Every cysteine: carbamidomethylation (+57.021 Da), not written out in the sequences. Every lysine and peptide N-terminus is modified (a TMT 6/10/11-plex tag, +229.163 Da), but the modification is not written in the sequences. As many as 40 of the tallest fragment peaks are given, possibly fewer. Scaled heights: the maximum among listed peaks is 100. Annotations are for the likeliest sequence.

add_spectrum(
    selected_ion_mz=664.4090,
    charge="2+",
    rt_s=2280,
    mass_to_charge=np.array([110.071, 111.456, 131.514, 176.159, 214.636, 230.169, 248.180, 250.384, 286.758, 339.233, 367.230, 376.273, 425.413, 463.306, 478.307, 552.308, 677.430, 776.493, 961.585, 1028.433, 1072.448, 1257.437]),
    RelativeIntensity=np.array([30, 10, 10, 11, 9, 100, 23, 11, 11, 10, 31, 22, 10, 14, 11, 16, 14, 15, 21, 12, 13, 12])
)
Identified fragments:
376.273  y1 +K
463.306  y2 +S
677.430  y4 +LT
776.493  y5 +V
961.585  y7 +GQ
367.230  b1 +H
552.308  b3 +GQ
339.233  a1
110.071  imm H
230.169  intact tag
Match: HGQVLTSK (almost certain)
PTMs: only the fixed ones; Chemical formula: C53[13C]8H104N14[15N]2O16; Theoretical neutral mass: 1326.8025 Da; Precursor mass error: +0.7 ppm; Explained intensity: 66%; Bonds covered: 5 of 7; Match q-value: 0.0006; Taxon: Bos taurus; Order taken from the database: G2-Q3, L5-T6

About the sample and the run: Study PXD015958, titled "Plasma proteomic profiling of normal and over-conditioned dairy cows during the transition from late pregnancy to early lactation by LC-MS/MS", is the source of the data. The sample was prepared from Bos taurus. The proteins underwent trypsin digestion. Run on Q Exactive Plus.